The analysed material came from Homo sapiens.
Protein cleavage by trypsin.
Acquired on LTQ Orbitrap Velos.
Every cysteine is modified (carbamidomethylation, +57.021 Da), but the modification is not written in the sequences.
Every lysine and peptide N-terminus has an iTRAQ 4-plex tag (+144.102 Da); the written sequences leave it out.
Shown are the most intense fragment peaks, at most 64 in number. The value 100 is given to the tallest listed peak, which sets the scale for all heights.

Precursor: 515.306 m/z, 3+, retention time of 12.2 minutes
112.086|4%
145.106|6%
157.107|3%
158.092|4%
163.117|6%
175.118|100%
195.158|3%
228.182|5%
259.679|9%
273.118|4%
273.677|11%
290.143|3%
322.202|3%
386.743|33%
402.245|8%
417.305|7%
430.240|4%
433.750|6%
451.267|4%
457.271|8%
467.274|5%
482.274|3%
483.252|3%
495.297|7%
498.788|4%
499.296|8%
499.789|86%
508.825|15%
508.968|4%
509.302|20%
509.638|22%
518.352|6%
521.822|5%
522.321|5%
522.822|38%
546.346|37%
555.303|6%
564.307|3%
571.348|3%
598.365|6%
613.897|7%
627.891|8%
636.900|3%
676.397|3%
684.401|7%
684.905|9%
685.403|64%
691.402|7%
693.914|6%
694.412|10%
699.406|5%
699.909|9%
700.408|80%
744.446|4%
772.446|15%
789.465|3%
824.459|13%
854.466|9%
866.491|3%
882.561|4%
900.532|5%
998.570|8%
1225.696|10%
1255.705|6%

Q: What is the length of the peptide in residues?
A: It contains 9 residues.

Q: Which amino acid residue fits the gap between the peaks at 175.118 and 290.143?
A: gap=115.025; residue=aspartate (D); residue mass=115.027

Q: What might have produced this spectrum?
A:
1. KEPEKPIDR [99%]

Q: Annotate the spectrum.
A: 175.118 = y1, 290.143 = y2, 386.743 = y5²⁺, 451.267 = y6²⁺, 998.570 = y7, 499.789 = y7²⁺, 564.307 = y8²⁺, 417.305 = b1, 546.346 = b2, 273.677 = b2²⁺, 322.202 = b3²⁺, 772.446 = b4, 522.822 = b5²⁺, 571.348 = b6²⁺, 627.891 = b7²⁺, 685.403 = b8²⁺, 157.107 = y1-H2O, 158.092 = y1-NH3, 273.118 = y2-NH3, 482.274 = y4-H2O, 483.252 = y4-NH3, 555.303 = y8-H2O²⁺, 676.397 = b8-H2O²⁺, 518.352 = a2, 744.446 = a4, 509.302 = precursor-H2O³⁺, 509.638 = precursor-NH3³⁺, 402.245 = EK internal, 499.296 = PEK internal, 598.365 = KPID internal, 824.459 = PEKPID internal, 112.086 = immonium R-NH3, 145.106 = tag ion